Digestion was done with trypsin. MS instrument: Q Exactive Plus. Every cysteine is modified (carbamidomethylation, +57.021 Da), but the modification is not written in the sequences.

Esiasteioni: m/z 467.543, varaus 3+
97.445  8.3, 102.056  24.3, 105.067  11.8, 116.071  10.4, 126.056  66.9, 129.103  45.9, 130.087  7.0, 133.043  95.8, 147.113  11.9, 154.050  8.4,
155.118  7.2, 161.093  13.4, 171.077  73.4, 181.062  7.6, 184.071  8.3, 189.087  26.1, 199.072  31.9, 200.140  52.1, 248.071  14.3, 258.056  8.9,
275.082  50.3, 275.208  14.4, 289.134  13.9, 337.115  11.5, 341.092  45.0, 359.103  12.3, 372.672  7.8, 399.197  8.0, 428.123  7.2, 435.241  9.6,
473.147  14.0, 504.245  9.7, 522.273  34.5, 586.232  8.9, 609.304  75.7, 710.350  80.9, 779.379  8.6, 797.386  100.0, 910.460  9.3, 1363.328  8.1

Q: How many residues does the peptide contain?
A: The peptide is 12 residues long.

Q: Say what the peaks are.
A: 147.113: y1 +K | 275.208: y2 +K | 435.241: y3 +C | 522.273: y4 +S | 609.304: y5 +S | 710.350: y6 +T | 797.386: y7 +S | 399.197: y7++ | 910.460: y8 +L | 129.103: y1-H2O | 130.087: y1-NH3 | 779.379: y7-H2O | 504.245: y9-NH3++ | 199.072: b2-H2O | 359.103: b3-H2O | 473.147: b4-H2O | 586.232: b5-H2O | 102.056: a1 | 189.087: a2 | 248.071: int. SC | 275.082: int. CN | 289.134: int. CK | 133.043: immonium C(cam)

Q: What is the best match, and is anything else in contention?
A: ESCNLSTSSCKK
ID confidence: 0.99

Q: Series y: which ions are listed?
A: y1, y2, y3, y4, y5, y6, y7 and y8.

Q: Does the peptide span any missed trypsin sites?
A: Cleavage did not occur after K11; the total is 1.

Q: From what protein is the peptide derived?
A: Merozoite surface protein 1 (PBANKA_0831000, A0A509ALB2), residues 422 to 433.

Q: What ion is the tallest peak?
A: Peak at m/z 797.386, assigned y7: the last 7 residues (STSSCKK), charge 1+.